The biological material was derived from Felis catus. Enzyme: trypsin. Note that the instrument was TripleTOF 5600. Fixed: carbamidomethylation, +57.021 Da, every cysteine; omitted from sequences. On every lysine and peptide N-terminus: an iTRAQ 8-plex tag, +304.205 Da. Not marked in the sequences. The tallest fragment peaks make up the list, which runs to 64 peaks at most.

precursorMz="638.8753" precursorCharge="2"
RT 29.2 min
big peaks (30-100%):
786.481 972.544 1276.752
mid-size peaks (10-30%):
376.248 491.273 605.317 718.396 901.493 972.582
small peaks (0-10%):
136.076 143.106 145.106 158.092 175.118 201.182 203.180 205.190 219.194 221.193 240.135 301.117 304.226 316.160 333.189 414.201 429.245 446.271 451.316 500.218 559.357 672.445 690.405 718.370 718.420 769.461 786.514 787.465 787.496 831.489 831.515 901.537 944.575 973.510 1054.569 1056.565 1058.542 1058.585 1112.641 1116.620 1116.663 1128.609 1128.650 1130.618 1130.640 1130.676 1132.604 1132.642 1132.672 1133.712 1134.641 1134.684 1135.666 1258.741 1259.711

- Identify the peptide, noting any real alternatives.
  ADNLILGTR 0.99

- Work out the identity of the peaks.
  y1-NH3 158.092, y1 175.118, y3-NH3 316.160, y3 333.189, b1 376.248, y4-NH3 429.245, y4 446.271, b2 491.273, y5 559.357, b3 605.317, y6 672.445, a4 690.405, b4 718.396, y7-NH3 769.461, y7 786.481, b5 831.489, y8 901.493, b6 944.575, prec 1276.752